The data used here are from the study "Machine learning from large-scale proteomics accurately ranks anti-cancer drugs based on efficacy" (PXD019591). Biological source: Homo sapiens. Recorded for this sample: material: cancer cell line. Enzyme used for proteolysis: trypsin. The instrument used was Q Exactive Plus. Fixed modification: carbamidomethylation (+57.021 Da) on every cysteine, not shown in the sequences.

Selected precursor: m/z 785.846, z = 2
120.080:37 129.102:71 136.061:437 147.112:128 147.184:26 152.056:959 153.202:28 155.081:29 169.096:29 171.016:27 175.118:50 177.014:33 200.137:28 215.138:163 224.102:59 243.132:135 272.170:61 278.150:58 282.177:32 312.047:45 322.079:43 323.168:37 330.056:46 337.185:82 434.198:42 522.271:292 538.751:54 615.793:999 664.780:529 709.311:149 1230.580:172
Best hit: IEPGS[+79.9663]LNEEPFMK - 90%
Molecular formula: C66H104N15O25PS
Calculated mass: 1569.6786 Da
Bonds covered: 4 of 12
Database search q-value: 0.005
Protein: Ribosomal protein S6 kinase delta-1 (RPS6KC1, Q96S38)
Location: 524-536
Observed mass: 1569.677 Da
Order not fixed by the main ion series: I1-E2, P3-E9, P10-F11
Annotated peaks:
- 147.11: y1
- 278.15: y2
- 522.27: y4
- 664.78: y11^2
- 243.13: b2
- 129.10: y1-H2O
- 538.75: y9-H3PO4^2
- 1230.58: y11-H3PO4
- 615.79: y11-H3PO4^2
- 215.14: a2
- 155.08: PG internal
- 322.08: PGS[+79.9663] internal
- 120.08: imm(F)